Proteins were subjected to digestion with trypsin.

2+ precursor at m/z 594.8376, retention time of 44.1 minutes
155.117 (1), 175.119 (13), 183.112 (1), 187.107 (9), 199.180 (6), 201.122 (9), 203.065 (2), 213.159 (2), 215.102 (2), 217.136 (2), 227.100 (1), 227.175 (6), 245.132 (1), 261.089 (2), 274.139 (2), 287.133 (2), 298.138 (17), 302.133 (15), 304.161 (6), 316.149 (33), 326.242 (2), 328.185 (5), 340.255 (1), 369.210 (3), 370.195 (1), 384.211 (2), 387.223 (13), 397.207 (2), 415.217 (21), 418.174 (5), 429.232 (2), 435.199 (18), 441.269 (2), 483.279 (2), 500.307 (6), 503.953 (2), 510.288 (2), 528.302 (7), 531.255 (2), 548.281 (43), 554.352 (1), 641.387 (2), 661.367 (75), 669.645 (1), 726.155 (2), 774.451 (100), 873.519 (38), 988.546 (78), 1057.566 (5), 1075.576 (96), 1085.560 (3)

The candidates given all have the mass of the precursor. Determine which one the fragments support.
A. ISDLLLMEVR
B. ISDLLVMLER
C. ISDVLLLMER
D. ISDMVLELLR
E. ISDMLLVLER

Candidate C. Matched b and y ions stand at 7 for A, 10 for B, 14 for C, 6 for D and 7 for E.

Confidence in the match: confident
Fragment annotation:
y1 175.119
b2-18 183.112
internal-DV-28 187.107
internal-LL-28 199.180
b2 201.122
internal-SD 203.065
internal-VL 213.159
internal-DV 215.102
internal-LM-28 217.136
internal-LL 227.175
internal-LM 245.132
internal-ME 261.089
y2-17 287.133
b3-18 298.138
internal-SDV 302.133
y2 304.161
b3 316.149
internal-VLL 326.242
internal-DVL 328.185
internal-LLL 340.255
a4 387.223
b4-18 397.207
b4 415.217
y3-17 418.174
y3 435.199
internal-DVLL 441.269
a5 500.307
b5-18 510.288
b5 528.302
y4-17 531.255
y4 548.281
b6 641.387
y5 661.367
y6 774.451
y7 873.519
y8 988.546
y9-18 1057.566
y9 1075.576